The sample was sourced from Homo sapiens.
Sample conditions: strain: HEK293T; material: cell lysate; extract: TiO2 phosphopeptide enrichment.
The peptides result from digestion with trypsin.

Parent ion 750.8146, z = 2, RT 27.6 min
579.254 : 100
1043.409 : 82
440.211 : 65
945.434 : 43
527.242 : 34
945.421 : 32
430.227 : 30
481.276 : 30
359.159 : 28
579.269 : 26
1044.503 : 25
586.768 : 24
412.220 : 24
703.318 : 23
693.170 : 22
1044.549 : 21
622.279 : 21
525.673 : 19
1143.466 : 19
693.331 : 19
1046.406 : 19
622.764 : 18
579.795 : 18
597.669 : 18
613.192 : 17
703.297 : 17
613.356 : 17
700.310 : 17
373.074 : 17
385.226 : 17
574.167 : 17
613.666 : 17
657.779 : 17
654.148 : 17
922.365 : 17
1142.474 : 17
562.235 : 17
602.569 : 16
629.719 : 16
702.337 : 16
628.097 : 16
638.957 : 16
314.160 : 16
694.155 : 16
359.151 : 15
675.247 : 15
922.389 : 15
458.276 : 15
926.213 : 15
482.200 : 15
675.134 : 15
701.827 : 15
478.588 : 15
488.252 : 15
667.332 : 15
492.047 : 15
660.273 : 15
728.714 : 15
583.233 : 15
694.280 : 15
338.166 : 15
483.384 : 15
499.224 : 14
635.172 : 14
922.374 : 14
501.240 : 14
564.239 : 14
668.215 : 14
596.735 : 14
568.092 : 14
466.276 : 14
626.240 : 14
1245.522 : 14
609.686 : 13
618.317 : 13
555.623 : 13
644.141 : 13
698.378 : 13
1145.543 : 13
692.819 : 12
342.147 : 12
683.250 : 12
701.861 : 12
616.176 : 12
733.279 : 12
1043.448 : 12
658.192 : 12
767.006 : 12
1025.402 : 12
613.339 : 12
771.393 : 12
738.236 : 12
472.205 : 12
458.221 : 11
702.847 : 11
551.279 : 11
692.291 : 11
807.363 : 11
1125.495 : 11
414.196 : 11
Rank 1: GEATVSFDDPPS(+79.97)AK
Est. probability: 99%
Other candidates: none in contention
Elemental formula: C61H94N15O27P
Monoisotopic mass: 1499.6181 Da
Intensity explained: 32%
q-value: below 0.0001
Stretches of unproven order: G1-E2, A3-T4, S6-D8, P11-K14
Assigned peaks: 359.159 b(4), 430.227 a(5), 440.211 b(5)-H2O, 458.221 b(5), 481.276 y(5)-H3PO4, 482.200 y(4), 527.242 b(6)-H2O, 562.235 y(5)-NH3, 579.254 y(5), 657.779 y(12)^2, 694.280 y(6), 701.827 p-H3PO4^2, 807.363 b(8), 922.374 b(9), 945.434 y(9)-H3PO4, 1025.402 y(9)-H2O, 1043.409 y(9), 1044.503 y(10)-H3PO4, 1142.474 y(10), 1145.543 y(11)-H3PO4